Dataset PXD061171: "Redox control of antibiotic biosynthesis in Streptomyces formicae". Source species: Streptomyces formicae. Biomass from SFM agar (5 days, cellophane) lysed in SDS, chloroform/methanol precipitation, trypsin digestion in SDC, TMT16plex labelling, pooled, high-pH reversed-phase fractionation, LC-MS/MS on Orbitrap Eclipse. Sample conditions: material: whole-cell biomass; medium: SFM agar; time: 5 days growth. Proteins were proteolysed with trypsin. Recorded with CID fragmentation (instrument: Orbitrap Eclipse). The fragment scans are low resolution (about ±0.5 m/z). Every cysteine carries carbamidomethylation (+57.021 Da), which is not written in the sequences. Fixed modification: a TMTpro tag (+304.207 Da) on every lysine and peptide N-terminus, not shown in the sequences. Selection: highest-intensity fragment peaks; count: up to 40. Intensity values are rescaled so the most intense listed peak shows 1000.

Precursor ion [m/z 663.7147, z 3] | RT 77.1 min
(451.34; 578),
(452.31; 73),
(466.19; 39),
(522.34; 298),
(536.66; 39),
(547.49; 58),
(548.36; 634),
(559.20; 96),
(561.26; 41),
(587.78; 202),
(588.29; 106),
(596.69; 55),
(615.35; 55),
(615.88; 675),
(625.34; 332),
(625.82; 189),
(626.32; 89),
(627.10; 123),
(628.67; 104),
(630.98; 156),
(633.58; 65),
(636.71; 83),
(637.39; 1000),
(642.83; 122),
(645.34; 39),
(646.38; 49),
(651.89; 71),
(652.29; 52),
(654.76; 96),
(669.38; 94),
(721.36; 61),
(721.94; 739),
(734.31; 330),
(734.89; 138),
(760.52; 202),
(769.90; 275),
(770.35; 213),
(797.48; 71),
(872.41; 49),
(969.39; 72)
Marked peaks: 451.34 (y1+), 522.34 (y2+), 669.38 (y3+), 797.48 (y5+), 969.39 (y7+), 561.26 (b8++), 625.34 (b10++), 734.31 (b12++), 769.90 (b13++), 587.78 (b9-H2O++), 651.89 (b11-H2O++), 615.35 (a4+), 452.31 (y1+ isotope)
Likeliest peptide: SGPPYTLTAGAFAK
Chance of being right: 90%
Alternative assignments: none
Modifications: only the fixed ones | Cleavages seen: 7 of 13 | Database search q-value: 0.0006 | Protein: Transcriptional regulator, MarR family (KY5_7518, A0A291QLZ5) | Position in protein: 66-79 | Protein's organism: Streptomyces formicae | Precursor neutral mass: 1988.122 Da | Stretches of unproven order: S1-L7